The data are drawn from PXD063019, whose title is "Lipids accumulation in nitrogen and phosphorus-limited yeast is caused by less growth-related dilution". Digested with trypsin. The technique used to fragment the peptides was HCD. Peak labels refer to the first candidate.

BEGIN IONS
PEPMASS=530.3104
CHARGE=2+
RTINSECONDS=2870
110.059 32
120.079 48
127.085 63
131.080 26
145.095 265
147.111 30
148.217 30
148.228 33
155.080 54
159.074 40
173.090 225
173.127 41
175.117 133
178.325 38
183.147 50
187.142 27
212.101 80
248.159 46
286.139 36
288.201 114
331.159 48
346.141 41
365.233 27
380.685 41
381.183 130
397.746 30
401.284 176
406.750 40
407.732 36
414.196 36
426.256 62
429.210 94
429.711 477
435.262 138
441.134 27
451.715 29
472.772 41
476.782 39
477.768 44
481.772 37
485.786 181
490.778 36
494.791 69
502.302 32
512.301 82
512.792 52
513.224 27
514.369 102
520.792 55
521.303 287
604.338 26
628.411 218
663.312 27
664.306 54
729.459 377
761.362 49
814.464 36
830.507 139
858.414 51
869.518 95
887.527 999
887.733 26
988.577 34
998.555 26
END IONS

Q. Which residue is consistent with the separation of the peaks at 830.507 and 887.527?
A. The match is glycine (G): gap 57.020, residue mass 57.021.

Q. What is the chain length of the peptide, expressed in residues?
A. 10 residues long.

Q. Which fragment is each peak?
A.
  175.117 y1 +R
  288.201 y2 +L
  401.284 y3 +L
  514.369 y4 +L
  628.411 y5 +N
  729.459 y6 +T
  365.233 y6++
  830.507 y7 +T
  887.527 y8 +G
  988.577 y9 +T
  494.791 y9++
  173.090 b2 +AT
  331.159 b4 +GT
  406.750 y7-H2O++
  869.518 y8-H2O
  435.262 y8-H2O++
  485.786 y9-H2O++
  155.080 b2-H2O
  212.101 b3-H2O
  414.196 b5-H2O
  145.095 a2
  521.303 precursor-H2O++
  131.080 int(TG-CO)
  159.074 int(TG)

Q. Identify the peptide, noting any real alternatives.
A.
1) ATGTTNLLLR | 99%

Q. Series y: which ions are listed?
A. y1, y2, y3, y4, y5, y6, y7, y8 and y9.

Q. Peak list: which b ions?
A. b2 and b4.

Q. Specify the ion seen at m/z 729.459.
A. m/z: 729.459 | Ion: y6 | Description: the last 6 residues (TNLLLR), charge 1+

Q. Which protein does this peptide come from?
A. aspartate kinase (RHTO0S_10e05798g, A0A061B704, Rhodotorula toruloides), residues 62 to 71 (not unique: other genes encoding it, 1).